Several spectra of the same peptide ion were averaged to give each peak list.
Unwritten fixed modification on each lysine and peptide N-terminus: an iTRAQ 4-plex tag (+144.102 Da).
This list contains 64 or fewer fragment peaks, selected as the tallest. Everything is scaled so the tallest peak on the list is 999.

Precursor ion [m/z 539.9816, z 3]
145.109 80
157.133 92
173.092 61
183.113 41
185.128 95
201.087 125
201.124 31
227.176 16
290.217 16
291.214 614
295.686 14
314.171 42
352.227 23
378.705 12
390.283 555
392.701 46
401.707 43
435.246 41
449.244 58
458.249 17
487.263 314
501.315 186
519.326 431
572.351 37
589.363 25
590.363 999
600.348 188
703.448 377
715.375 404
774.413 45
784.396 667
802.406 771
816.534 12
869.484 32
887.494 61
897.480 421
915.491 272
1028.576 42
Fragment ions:
- y1, 291.21
- y2, 390.28
- y3, 519.33
- y4, 590.36
- y4^2, 295.69
- y5, 703.45
- y5^2, 352.23
- y6, 816.53
- b3, 487.26
- b4, 600.35
- b5, 715.38
- b6, 802.41
- b7, 915.49
- b8, 1028.58
- y3-H2O, 501.32
- y4-H2O, 572.35
- b6-H2O, 784.40
- b7-H2O, 897.48
- a6, 774.41
- a7, 887.49
- int IA-CO, 157.13
- int AE-CO, 173.09
- int SI-H2O, 183.11
- int IA, 185.13
- int AE, 201.09
- int SI, 201.12
- int II, 227.18
- int IAE, 314.17
- cleaved tag, 145.11
Top candidate: NLDLDSIIAEVK
Match probability: 99%
Modifications: only the fixed ones
Calculated mass: 1616.9229 Da
Bonds covered: 9 of 11
Order not fixed by the main ion series: N1-D3

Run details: Sample from Plasmodium falciparum. Peptides were fragmented with HCD.